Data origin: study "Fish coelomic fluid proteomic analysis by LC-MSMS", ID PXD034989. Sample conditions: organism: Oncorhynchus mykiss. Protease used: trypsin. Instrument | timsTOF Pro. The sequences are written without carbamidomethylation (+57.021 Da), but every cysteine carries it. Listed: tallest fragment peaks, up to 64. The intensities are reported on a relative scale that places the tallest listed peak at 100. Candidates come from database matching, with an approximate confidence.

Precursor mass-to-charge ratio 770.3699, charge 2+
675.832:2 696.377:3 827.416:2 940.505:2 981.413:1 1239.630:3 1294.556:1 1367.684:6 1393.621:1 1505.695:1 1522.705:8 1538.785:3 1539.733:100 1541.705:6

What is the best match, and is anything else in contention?
GDQGNQLMHQNAVK
Probability correct: 99%

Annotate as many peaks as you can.
1539.733 = precursor, 1367.684 = y12, 1239.630 = y11, 696.377 = y6, 827.416 = y7, 940.505 = y8, 675.832 = y12-NH3++, 1294.556 = b12, 1393.621 = b13, 981.413 = b9